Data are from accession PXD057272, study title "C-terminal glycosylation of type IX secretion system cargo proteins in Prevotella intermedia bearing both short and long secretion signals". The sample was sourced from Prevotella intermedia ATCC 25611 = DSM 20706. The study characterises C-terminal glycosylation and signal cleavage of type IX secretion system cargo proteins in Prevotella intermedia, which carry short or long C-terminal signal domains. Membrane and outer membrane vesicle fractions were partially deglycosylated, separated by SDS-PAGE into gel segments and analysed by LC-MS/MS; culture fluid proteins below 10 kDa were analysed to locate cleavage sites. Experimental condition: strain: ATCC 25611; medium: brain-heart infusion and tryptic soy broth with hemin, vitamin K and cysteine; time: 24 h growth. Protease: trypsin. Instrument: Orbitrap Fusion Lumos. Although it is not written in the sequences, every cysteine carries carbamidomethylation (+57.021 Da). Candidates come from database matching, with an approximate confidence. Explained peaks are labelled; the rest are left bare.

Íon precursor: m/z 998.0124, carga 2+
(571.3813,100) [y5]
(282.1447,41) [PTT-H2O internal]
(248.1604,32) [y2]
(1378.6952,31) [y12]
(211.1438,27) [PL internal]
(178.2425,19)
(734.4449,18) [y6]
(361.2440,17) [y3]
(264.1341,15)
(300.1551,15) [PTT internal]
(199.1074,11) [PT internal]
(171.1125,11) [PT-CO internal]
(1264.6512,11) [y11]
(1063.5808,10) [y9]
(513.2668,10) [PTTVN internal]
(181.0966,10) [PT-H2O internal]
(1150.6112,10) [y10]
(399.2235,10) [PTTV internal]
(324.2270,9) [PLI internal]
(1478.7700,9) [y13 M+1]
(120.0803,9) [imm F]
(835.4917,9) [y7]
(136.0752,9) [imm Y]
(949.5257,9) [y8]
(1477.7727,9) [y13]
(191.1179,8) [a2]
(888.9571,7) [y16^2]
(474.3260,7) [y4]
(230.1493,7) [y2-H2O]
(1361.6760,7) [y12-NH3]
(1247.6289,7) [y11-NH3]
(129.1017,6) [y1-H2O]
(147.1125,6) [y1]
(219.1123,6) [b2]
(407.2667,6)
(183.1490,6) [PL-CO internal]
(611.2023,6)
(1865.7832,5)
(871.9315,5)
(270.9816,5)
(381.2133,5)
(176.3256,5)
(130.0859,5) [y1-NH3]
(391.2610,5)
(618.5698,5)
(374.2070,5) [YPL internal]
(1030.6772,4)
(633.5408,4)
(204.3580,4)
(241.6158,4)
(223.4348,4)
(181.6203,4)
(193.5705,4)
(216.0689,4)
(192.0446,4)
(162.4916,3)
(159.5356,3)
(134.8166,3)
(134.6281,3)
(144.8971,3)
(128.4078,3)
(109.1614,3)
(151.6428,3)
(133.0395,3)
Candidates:
1) FAPTTVNNSNNTYPLITK (confidence 0.99)
PTMs: none
Theoretical neutral mass: 1994.0109 Da
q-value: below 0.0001